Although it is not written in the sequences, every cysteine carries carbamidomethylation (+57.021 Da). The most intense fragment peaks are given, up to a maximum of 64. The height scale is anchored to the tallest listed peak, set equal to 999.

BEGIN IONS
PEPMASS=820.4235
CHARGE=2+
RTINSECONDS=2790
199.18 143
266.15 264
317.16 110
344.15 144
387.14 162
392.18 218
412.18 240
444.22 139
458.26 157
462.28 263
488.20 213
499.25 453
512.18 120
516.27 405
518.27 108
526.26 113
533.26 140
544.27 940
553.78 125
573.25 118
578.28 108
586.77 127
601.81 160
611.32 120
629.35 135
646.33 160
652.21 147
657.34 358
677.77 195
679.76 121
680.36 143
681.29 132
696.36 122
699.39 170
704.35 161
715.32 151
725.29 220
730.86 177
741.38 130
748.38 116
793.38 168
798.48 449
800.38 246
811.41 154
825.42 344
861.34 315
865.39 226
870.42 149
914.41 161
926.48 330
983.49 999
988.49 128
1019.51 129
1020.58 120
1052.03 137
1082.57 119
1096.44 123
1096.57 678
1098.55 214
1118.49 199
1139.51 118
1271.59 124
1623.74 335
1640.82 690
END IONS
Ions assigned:
| m/z | ion |
|---|---|
| 462.28 | y4 |
| 825.42 | y7 |
| 926.48 | y8 |
| 983.49 | y9 |
| 1096.57 | y10 |
| 544.27 | b5 |
| 657.34 | b6 |
| 526.26 | b5-H2O |
| 696.36 | b7-H2O |
| 516.27 | a5 |
| 811.41 | p-H2O²⁺ |
| 344.15 | internal-DDI |
Leading candidate: ISDDIIGTEYAAMLK
Probability correct: 90%
Calculated mass: 1638.8175 Da; Precursor neutral mass: 1638.832 Da; Order not fixed by the main ion series: I1-I5, E9-A11, A12-K15

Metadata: Species of origin: Flavobacterium johnsoniae. Digestion of the proteins employed trypsin. The mass spectrometer was timsTOF Pro.